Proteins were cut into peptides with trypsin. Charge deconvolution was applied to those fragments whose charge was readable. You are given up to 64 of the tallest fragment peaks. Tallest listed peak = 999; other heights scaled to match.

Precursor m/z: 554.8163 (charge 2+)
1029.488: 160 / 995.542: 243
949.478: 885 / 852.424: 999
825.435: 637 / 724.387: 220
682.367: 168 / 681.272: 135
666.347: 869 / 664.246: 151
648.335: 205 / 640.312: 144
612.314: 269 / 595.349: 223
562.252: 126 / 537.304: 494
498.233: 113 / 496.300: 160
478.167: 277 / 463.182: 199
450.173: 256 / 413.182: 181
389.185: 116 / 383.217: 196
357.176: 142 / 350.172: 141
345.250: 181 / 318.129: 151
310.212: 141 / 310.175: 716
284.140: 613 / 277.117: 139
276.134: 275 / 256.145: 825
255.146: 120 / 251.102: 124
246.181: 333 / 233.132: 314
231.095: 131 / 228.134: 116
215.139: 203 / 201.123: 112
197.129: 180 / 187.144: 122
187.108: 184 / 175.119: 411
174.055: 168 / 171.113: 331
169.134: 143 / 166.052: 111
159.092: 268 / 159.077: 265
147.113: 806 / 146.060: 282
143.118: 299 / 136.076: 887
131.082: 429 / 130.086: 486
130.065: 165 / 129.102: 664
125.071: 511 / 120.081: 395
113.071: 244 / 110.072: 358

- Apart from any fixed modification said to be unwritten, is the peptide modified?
  Negative.

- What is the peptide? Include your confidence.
  LGITESYVVK (99%)

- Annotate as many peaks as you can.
  147.113 (y1); 246.181 (y2); 345.250 (y3); 595.349 (y5); 724.387 (y6); 825.435 (y7); 995.542 (y9); 171.113 (b2); 129.102 (y1-H2O); 130.086 (y1-NH3); 143.118 (a2); 318.129 (internal TES); 350.172 (internal SYV); 136.076 (Y immonium)

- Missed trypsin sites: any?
  It has none.